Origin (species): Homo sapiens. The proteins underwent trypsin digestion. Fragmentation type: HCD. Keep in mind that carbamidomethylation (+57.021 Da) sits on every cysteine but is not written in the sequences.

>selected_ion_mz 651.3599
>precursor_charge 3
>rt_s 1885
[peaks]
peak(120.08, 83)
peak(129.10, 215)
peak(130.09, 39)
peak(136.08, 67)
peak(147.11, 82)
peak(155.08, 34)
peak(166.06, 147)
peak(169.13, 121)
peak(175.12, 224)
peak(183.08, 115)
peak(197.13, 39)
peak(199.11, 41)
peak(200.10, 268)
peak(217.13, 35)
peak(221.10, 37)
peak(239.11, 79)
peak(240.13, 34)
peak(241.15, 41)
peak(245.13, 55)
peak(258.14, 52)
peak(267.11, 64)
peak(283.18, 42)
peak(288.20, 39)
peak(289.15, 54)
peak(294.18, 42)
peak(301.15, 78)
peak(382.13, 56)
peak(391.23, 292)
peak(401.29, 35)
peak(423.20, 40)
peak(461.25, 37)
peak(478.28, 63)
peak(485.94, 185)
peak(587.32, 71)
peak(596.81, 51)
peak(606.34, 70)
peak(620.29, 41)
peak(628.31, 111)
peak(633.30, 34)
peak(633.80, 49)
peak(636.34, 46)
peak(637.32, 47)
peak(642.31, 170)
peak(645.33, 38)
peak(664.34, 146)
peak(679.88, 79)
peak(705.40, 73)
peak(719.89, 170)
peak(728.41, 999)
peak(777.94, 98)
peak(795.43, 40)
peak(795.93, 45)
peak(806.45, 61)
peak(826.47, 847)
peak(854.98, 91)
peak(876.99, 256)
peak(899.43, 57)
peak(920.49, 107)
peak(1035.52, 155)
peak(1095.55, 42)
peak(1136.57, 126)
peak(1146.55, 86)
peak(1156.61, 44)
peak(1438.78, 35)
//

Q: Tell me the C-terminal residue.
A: Arginine (R)

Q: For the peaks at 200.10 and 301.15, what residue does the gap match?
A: The gap amounts to 101.05; the matching residue is threonine (T) at residue mass 101.05.

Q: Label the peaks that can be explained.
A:
immonium F: 120.08
PG internal: 155.08
PV-CO internal: 169.13
y1: 175.12
b2-NH3: 183.08
PV internal: 197.13
TP internal: 199.11
b2: 200.10
PF-CO internal: 217.13
PF internal: 245.13
PGK internal: 283.18
y2: 288.20
PVP internal: 294.18
b3: 301.15
y3: 401.29
y10 2+: 587.32
y12 2+: 679.88
y13-NH3 2+: 719.89
y13 2+: 728.41
y14 2+: 777.94
y15 2+: 826.47
y16 2+: 876.99
y10-NH3: 1156.61
y13-NH3: 1438.78

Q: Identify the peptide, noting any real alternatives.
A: AQTPVPGKGPFGREELLR (very high)